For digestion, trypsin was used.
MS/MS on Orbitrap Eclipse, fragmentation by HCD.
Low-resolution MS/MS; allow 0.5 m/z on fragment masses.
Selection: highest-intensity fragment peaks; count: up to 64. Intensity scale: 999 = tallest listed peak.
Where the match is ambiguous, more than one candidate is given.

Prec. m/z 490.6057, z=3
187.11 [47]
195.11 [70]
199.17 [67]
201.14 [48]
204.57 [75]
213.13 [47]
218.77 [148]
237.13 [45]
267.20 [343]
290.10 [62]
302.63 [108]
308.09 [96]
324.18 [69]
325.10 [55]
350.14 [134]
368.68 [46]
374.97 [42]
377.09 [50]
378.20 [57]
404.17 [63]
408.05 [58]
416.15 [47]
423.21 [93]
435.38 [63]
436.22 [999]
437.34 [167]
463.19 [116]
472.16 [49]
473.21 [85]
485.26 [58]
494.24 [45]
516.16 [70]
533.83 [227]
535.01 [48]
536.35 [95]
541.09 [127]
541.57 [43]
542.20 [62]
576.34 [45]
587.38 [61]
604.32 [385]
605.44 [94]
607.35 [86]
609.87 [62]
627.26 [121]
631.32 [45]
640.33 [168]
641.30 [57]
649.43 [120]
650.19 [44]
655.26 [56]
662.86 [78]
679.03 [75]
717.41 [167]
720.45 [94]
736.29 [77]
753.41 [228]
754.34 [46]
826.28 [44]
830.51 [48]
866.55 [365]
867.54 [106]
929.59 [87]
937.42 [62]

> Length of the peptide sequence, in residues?
13 amino acid residues.

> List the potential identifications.
HGLQPALLVHWAQ
How sure: secure, 99%

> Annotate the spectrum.
195.11 (b2); 201.14 (y2-NH3); 218.77 (b4²⁺); 267.20 (b5²⁺); 302.63 (b6²⁺); 308.09 (b3); 404.17 (y3); 436.22 (b4); 437.34 (b4 iso1); 533.83 (b10²⁺); 604.32 (b6); 605.44 (b6 iso1); 627.26 (b11²⁺); 640.33 (y5); 641.30 (y5 iso1); 717.41 (b7); 753.41 (y6); 754.34 (y6 iso1); 830.51 (b8); 866.55 (y7); 867.54 (y7 iso1); 929.59 (b9)